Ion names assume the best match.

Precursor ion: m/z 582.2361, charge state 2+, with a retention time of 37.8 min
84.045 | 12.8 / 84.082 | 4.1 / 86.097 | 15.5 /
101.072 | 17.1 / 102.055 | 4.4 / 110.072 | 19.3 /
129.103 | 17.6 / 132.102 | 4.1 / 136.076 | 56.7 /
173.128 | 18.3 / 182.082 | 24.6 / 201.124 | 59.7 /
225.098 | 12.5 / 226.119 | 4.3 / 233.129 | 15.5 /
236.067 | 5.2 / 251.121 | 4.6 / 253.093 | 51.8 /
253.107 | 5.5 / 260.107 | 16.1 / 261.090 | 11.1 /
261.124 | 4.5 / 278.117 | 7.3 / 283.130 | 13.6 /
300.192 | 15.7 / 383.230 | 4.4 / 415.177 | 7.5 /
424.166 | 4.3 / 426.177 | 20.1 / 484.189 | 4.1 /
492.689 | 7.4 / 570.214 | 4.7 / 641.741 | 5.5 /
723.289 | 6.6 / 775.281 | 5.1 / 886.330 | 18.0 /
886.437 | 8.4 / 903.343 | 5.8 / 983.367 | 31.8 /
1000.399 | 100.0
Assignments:
84.05: imm(Q-NH3)
101.07: imm(Q)
110.07: imm(H)
136.08: imm(Y)
226.12: internal-PQ
233.13: a2
260.11: y2-H2O
261.09: y2-NH3
261.12: b2
278.12: y2
415.18: y3
723.29: internal-PQDNMH
775.28: y6
886.33: y7-NH3
903.34: y7
983.37: y8-NH3
1000.40: y8
Shortlist:
1. YPQDNMHQM (99%)
Modifications: none
Mass error: +3.5 ppm
Explained intensity: 52%
Bond coverage: 5 of 8
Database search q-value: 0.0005
From protein: SWI/SNF-related matrix-associated actin-dependent regulator of chromatin subfamily A member 4 (SMARCA4, P51532)
Taxon: Homo sapiens
Neutral mass: 1162.458 Da
Order not shown by the fragments: D4-M6, Q8-M9

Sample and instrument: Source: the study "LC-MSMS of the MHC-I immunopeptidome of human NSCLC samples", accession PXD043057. Biological source: Homo sapiens. Recorded for this sample: material: lung tumor tissue; clinical group: non-small cell lung carcinoma; extract: MHC class I immunoprecipitation (W6/32), eluted peptides. Digestion enzyme: none used. MS instrument: orbitrap.